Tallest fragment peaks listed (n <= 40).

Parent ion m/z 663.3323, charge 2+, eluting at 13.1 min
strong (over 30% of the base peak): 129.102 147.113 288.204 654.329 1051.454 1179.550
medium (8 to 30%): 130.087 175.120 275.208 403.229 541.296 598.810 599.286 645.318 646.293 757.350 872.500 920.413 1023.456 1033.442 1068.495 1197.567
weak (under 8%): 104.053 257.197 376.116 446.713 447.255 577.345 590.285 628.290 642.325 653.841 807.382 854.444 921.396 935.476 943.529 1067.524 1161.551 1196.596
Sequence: EDNIREYMKK, high, 99%
Molecular formula: C56H92N16O19S
Monoisotopic mass: 1324.6445 Da
Precursor mass error: +4.2 ppm
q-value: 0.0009
Residues whose order the peaks leave open: N3-E6
Fragment matches: 104.053 = Imm-M, 129.102 = y1-H2O, 130.087 = y1-NH3, 147.113 = y1, 257.197 = y2-H2O, 275.208 = y2, 541.296 = y8²⁺, 598.810 = y9²⁺, 654.329 = precursor-H2O²⁺, 757.350 = b6, 920.413 = b7, 1023.456 = a8, 1033.442 = b8-H2O, 1051.454 = b8, 1179.550 = b9

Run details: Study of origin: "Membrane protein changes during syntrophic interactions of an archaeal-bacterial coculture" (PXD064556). Species listed for the study: Nitratidesulfovibrio vulgaris str. Hildenborough and Methanococcus maripaludis S2. The protease here was trypsin. Precursors were fragmented using HCD; instrument: Orbitrap Exploris 480.